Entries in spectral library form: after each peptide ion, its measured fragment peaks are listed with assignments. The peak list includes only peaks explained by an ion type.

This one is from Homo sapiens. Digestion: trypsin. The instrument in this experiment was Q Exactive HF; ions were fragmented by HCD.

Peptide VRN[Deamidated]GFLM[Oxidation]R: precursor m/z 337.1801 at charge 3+
> 112.087 6 [imm. R-NH3],
> 120.081 100 [b2-NH3++],
> 158.092 10 [y1-NH3],
> 175.119 72 [y1],
> 186.124 7 [y3-CH4SO++],
> 218.123 11 [y3++],
> 239.150 13 [b2-NH3],
> 256.176 7 [b2],
> 258.156 79 [y2-CH4SO],
> 322.154 62 [y2],
> 329.158 7 [int RN[Deamidated]G],
> 371.205 12 [b3],
> 371.239 78 [y3-CH4SO],
> 400.229 10 [a4],
> 411.198 5 [b4-NH3],
> 428.224 48 [b4],
> 435.237 41 [y3],
> 518.307 4 [y4-CH4SO],
> 547.298 46 [a5],
> 557.282 5 [b5-H2O],
> 575.292 63 [b5]
Probability: 98%